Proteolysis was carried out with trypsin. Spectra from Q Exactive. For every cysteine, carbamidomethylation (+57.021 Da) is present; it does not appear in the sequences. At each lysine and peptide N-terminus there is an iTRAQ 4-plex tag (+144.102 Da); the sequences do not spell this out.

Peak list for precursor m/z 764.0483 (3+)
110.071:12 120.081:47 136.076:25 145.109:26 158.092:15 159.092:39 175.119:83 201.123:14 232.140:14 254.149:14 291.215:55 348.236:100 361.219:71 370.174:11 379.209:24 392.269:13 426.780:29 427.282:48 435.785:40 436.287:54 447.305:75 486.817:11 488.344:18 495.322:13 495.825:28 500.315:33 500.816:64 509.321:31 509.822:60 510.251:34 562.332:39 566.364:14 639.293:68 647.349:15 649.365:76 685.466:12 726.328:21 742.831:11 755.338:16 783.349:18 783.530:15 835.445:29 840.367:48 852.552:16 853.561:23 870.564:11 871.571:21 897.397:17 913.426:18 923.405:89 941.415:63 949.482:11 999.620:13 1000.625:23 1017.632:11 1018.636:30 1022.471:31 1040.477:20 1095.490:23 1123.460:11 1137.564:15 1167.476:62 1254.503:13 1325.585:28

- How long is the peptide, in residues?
  The peptide is 19 residues long.

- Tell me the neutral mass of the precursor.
  Applying (m/z − 1.00728) × 3 yields 2289.123 Da.

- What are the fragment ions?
  291.215 (y1 +K) | 348.236 (y2 +G) | 447.305 (y3 +V) | 562.332 (y4 +D) | 649.365 (y5 +S) | 835.445 (y6 +W) | 949.482 (y7 +N) | 1137.564 (y9 +ST) | 232.140 (b1 +S) | 379.209 (b2 +F) | 510.251 (b3 +M) | 639.293 (b4 +E) | 726.328 (b5 +S) | 783.349 (b6 +G) | 840.367 (b7 +G) | 941.415 (b8 +T) | 1040.477 (b9 +V) | 923.405 (b8-H2O) | 1022.471 (b9-H2O) | 913.426 (a8) | 201.123 (int(TV)) | 120.081 (F immonium) | 159.092 (W immonium) | 145.109 (intact tag)

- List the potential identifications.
  SFMESGGTVLSTNWSDVGK
Certainty: firm

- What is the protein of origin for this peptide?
  Protein SGT1 homolog (Sugt1, Q9CX34), residues 302 to 320.

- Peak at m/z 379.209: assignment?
  Peak at m/z 379.209, assigned b2: the first 2 residues (SF), charge 1+.

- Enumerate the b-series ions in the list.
  b1, b2, b3, b4, b5, b6, b7, b8 and b9.

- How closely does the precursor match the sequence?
  The theoretical value, m/z 764.0470, yields a relative error of +1.7 ppm.